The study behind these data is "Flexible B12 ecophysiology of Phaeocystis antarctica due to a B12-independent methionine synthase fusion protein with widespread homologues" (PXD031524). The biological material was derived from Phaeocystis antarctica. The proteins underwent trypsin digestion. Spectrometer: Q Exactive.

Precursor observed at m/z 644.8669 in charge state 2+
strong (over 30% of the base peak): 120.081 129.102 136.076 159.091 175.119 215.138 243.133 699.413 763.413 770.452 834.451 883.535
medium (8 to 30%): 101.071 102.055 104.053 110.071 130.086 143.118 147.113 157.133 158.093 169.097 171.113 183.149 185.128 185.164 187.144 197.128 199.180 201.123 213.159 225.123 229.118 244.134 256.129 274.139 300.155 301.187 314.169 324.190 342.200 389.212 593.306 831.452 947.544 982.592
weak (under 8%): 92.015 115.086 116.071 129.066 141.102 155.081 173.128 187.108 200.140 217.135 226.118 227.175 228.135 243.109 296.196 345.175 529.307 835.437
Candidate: ELVLAGLLM[+15.9949]ASR
Match confidence: almost certain
PTMs: oxidation on M9; Mass error: -2.2 ppm; Matched intensity: 39%; Backbone bonds with an ion: 6 of 11; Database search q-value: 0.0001; Protein match: Phosphoglycerate dehydrogenase (PANT1444_LOCUS9812, A0A7S0ELT1)
Ions assigned: a1 = 102.055, M immonium = 104.053, y1-NH3 = 158.093, y1 = 175.119, a2 = 215.138, b2-H2O = 225.123, b2 = 243.133, b3-H2O = 324.190, b3 = 342.200, y5-CH4SO = 529.307, y5 = 593.306, y7-CH4SO = 699.413, y7 = 763.413, y8-CH4SO = 770.452, y8 = 834.451, y9-CH4SO = 883.535